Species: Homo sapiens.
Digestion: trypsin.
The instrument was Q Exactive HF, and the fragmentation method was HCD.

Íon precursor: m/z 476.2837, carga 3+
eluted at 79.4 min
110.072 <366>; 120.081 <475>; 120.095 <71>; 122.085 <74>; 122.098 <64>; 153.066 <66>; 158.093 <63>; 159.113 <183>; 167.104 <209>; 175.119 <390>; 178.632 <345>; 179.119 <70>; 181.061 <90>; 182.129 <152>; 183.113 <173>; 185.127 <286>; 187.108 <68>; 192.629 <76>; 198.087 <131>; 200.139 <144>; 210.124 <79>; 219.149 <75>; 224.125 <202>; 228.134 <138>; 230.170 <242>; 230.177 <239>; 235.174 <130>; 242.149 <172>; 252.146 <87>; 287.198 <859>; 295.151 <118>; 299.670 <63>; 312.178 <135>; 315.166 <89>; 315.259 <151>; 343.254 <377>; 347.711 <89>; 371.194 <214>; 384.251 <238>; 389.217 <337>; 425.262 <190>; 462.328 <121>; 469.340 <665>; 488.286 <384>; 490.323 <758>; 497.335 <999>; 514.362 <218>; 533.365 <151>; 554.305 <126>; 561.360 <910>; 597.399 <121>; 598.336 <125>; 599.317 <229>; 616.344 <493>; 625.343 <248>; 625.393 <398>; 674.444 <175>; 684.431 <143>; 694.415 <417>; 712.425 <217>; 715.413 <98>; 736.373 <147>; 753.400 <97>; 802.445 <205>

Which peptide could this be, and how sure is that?
(tmt)-LFALQAEIHR
Posterior probability: 0.99

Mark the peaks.
110.072 (immonium H), 120.081 (immonium F), 158.093 (y1-NH3), 175.119 (y1), 230.170 (cleaved tag), 295.151 (y2-NH3), 312.178 (y2), 315.259 (a1), 343.254 (b1), 425.262 (y3), 462.328 (a2), 490.323 (b2), 533.365 (a3), 554.305 (y4), 561.360 (b3), 625.343 (y5), 674.444 (b4), 736.373 (y6-NH3), 753.400 (y6)

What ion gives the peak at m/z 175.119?
The peak at m/z 175.119 comes from y1, that is, the last residue (R), charge 1+.

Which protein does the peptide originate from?
WD repeat-containing protein 91 (WDR91, A4D1P6), residues 199 to 208.

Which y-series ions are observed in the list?
y1, y2, y3, y4, y5 and y6.